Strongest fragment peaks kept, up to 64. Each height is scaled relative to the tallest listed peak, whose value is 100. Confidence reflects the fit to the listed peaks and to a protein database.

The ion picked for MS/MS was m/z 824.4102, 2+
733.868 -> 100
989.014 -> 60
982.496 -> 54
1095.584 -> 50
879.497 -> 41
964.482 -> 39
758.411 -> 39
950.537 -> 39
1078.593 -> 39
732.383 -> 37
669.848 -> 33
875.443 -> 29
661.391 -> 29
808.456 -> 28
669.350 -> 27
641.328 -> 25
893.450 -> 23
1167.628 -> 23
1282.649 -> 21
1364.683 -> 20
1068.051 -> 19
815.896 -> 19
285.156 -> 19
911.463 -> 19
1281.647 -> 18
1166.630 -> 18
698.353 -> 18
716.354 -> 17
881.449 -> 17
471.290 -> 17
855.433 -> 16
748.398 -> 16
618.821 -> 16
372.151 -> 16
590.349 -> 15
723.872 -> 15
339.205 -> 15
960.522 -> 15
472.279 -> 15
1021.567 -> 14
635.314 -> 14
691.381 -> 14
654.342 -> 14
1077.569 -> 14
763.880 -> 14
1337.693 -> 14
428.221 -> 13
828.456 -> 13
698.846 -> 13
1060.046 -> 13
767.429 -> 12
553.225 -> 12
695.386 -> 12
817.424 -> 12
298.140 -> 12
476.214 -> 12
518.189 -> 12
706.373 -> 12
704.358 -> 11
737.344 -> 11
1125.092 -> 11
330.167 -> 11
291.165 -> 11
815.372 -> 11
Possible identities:
1. TEVAPHLYAIADNAY 99%
Modifications: none | Formula: C75H110N18O24 | Mass error: +7.2 ppm | Matched intensity: 38% | Backbone bonds with an ion: 10 of 14 | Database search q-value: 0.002
Labelled peaks: b3 330.167 | internal ADNA 372.151 | y5 553.225 | b6 635.314 | b12^2 641.328 | internal PHLYAI 695.386 | b13^2 698.353 | b14^2 733.868 | y7 737.344 | b7 748.398 | parent-17^2 815.896 | b8-18 893.450 | b8 911.463 | b9-18 964.482 | b9 982.496 | b10-18 1077.569 | b10 1095.584 | b11 1166.630 | b11 iso1 1167.628 | b12 1281.647 | b12 iso1 1282.649

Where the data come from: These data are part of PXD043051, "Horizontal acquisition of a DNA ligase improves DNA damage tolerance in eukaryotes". Sampled organism(s): Adineta vaga. Recorded for this sample: material: whole animal soluble protein extract. Proteins were digested with trypsin. Spectra were acquired on timsTOF Pro.